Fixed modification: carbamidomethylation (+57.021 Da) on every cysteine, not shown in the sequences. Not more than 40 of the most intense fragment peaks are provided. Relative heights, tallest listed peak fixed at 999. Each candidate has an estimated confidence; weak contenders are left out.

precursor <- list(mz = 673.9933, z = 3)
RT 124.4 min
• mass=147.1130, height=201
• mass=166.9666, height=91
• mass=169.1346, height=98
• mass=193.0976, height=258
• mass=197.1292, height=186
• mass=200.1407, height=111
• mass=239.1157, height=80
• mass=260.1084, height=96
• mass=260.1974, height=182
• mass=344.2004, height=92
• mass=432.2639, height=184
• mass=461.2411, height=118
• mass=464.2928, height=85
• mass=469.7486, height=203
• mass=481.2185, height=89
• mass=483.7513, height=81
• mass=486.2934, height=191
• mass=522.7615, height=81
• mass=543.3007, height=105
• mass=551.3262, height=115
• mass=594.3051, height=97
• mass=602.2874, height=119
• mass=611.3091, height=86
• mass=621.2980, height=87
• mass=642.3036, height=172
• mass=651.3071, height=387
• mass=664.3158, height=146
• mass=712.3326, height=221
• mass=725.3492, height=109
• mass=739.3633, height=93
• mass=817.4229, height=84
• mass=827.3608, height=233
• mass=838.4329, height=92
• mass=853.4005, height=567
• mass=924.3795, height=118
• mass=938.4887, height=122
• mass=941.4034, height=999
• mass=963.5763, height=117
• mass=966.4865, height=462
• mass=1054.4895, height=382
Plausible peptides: no reliable match

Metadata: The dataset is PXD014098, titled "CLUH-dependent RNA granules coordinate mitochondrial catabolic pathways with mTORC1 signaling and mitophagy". Sample origin: Mus musculus. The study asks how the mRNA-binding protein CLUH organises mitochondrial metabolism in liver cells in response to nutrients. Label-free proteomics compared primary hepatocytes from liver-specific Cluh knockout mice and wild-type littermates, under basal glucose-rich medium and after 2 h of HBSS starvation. Sample conditions: material: primary hepatocytes; genotype: liver-specific Cluh knockout. Protease: trypsin. Fragmentation: HCD; instrument: Q Exactive.